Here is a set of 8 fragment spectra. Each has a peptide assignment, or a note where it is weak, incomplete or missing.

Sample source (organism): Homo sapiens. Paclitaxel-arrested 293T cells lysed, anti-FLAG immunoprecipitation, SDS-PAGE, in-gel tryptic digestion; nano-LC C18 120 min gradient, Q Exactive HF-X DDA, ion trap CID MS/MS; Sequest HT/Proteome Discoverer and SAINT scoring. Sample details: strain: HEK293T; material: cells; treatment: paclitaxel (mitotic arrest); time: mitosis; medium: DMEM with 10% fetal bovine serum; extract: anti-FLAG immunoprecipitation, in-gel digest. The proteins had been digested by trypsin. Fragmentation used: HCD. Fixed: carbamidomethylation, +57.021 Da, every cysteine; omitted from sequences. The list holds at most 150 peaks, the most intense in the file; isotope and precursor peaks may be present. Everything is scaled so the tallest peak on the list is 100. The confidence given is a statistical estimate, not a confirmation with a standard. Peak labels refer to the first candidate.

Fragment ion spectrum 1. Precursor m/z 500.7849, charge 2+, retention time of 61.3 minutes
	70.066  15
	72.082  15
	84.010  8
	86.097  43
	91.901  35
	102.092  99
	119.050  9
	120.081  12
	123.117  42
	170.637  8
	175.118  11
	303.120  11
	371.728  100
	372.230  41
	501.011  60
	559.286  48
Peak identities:
mz,ion
70.07,immonium P
86.10,immonium L/I
175.12,y1
559.29,b5
Top candidate: TACLLLPGR
How sure: outside chance, 25%
Observed mass: 999.555 Da

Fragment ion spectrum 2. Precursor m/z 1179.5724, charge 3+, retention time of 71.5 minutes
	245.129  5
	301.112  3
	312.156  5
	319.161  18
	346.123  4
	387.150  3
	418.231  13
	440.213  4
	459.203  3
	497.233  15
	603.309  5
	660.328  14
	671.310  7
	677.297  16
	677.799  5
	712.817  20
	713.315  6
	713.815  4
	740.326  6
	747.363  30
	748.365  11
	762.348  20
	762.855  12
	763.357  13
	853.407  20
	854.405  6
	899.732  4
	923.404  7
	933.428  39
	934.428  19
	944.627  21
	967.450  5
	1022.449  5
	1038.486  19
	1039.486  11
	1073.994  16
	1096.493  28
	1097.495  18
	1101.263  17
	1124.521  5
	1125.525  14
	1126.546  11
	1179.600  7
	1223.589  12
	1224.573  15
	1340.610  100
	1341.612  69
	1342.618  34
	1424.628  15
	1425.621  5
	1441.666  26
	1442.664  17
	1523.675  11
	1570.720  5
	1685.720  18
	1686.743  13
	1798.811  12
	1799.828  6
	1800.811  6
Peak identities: no ion series assigned
Top candidate: none found
Observed mass: 3535.695 Da

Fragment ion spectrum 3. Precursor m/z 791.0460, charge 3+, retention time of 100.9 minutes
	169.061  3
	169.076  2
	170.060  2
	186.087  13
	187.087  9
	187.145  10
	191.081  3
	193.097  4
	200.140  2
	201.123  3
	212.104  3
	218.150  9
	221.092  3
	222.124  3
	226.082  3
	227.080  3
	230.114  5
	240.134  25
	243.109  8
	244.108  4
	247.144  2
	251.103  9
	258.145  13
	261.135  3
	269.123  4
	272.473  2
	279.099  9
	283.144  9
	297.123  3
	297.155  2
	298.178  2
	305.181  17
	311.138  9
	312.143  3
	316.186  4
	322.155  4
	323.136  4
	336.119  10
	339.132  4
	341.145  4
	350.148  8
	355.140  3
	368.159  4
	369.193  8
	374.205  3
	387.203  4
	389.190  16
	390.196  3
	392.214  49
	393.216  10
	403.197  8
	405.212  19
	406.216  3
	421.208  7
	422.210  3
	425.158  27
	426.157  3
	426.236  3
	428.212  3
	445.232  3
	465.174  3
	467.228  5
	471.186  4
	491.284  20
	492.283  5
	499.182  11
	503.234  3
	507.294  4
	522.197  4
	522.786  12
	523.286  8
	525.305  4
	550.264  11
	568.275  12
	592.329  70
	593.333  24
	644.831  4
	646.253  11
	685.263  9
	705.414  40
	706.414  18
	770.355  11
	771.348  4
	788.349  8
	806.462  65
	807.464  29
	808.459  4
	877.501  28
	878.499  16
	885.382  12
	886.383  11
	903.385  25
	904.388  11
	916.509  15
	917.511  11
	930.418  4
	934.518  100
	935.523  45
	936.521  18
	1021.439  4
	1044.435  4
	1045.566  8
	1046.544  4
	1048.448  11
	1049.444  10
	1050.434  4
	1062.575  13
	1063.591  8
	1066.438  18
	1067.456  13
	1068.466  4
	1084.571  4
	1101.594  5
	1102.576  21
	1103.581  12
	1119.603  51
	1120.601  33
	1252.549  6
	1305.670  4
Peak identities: no ion series assigned
Top candidate: not identified
Observed mass: 2370.116 Da

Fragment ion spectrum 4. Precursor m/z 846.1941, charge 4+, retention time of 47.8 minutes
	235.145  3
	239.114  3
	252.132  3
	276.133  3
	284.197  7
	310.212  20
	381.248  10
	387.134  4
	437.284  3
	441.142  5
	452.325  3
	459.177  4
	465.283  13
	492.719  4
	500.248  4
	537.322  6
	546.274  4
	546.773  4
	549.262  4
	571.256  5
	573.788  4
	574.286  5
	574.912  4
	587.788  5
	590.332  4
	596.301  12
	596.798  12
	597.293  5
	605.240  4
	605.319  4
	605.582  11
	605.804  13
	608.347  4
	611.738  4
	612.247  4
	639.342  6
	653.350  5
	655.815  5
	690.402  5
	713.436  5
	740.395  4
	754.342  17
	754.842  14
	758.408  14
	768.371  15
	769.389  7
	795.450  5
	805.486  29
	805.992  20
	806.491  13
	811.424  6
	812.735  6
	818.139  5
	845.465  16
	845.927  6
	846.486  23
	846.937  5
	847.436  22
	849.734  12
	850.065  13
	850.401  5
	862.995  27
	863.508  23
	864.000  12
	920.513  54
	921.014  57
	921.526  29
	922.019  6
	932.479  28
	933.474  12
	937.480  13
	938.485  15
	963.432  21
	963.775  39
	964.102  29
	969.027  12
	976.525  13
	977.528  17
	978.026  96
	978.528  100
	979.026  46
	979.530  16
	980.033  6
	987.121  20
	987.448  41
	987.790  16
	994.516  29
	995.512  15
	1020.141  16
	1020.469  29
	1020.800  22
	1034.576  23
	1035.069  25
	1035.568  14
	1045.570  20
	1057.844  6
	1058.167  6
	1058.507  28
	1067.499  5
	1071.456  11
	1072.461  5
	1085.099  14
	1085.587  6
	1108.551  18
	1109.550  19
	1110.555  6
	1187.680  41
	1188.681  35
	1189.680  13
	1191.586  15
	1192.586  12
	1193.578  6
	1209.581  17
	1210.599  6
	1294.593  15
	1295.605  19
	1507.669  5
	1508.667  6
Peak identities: no ion series assigned
Top candidate: unidentified
Observed mass: 3380.747 Da

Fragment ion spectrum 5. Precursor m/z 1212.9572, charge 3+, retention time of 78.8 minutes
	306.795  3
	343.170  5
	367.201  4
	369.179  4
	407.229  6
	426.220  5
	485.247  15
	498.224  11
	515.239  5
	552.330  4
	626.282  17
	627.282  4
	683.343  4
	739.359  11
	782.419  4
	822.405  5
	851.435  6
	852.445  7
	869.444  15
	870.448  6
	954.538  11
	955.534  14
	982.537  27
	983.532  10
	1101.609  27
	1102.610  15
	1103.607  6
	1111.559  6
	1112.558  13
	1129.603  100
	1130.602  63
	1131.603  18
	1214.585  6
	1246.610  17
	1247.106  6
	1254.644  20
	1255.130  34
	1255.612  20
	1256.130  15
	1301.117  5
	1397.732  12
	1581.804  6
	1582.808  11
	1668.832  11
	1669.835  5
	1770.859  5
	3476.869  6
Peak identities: no ion series assigned
Top candidate: unknown
Observed mass: 3635.850 Da

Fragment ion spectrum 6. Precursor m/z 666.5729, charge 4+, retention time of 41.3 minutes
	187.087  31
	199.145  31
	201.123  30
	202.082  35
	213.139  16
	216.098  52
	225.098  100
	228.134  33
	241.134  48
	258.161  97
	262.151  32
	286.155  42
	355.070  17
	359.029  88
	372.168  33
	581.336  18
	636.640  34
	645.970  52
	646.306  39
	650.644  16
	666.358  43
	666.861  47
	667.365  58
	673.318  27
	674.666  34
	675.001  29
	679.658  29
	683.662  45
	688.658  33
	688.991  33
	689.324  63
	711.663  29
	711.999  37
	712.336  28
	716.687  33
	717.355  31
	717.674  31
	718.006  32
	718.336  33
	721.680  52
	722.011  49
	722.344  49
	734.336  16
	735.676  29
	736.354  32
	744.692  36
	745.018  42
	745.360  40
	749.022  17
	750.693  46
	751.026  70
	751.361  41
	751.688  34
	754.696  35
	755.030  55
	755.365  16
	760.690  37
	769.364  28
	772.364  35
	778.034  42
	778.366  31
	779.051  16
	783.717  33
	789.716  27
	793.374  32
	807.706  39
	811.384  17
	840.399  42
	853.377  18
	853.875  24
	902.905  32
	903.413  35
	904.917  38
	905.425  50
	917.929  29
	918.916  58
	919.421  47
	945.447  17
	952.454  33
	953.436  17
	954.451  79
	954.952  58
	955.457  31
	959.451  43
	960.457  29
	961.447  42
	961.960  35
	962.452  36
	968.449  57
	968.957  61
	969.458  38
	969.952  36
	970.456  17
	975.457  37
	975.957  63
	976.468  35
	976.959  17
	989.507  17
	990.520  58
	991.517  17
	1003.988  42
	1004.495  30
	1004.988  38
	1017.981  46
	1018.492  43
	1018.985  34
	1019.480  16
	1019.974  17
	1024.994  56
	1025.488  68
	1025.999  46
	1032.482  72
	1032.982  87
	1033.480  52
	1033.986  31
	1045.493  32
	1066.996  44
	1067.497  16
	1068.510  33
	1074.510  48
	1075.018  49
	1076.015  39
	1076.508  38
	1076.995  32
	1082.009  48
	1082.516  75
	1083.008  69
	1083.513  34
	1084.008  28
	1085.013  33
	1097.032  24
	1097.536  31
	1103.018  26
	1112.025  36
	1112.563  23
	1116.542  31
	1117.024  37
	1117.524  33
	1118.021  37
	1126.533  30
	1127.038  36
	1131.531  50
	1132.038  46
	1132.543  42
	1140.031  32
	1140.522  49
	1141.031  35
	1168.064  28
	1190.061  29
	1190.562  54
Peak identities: no ion series assigned
Top candidate: no reliable match
Observed mass: 2662.262 Da

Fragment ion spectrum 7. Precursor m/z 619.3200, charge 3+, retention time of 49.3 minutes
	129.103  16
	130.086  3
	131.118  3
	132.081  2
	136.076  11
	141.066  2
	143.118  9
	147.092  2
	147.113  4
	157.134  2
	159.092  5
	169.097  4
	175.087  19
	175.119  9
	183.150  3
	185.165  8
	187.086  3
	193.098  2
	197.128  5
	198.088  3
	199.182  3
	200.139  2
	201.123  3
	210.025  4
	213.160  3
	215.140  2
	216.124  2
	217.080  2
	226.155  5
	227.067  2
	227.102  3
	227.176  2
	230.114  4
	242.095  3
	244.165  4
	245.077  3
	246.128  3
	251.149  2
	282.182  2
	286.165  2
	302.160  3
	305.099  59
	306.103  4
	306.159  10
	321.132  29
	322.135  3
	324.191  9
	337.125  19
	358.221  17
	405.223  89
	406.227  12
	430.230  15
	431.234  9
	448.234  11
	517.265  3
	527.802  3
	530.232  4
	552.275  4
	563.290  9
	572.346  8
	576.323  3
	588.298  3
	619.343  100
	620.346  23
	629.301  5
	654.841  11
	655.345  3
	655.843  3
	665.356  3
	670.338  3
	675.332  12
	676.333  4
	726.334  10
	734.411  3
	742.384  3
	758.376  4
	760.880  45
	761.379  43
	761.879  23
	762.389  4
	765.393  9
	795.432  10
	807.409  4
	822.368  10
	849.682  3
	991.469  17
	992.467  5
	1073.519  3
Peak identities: no ion series assigned
Top candidate: unknown
Observed mass: 1854.938 Da

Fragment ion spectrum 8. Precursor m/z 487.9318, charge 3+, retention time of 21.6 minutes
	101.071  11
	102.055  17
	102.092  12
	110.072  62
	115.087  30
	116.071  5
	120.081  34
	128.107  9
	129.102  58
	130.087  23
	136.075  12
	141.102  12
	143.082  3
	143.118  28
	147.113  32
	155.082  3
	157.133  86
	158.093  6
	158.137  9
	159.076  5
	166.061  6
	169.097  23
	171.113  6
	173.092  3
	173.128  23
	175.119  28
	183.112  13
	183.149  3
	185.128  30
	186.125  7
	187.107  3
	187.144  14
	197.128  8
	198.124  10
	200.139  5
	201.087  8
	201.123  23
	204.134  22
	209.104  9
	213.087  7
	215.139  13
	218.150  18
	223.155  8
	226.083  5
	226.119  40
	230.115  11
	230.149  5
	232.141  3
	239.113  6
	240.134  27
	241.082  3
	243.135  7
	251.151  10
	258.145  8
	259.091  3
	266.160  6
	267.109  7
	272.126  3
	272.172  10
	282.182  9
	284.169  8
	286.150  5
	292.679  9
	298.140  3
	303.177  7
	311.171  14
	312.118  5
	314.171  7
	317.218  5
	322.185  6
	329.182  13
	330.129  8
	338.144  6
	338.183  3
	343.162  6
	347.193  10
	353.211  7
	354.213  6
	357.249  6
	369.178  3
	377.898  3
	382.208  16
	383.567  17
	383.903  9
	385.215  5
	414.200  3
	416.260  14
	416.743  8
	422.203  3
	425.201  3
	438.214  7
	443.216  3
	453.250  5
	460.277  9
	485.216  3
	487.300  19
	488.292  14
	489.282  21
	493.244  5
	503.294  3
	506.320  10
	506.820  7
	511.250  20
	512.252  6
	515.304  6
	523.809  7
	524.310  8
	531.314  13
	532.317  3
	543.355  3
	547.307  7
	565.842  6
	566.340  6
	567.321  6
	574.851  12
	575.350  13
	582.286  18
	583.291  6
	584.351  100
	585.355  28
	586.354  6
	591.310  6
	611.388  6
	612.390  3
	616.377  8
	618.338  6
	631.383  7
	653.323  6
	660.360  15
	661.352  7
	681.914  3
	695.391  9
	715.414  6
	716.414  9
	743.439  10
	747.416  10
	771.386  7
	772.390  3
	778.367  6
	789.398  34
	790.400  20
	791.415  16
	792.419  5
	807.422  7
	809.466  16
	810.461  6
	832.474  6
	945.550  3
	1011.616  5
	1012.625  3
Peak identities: no ion series assigned
Top candidate: unassigned
Observed mass: 1460.774 Da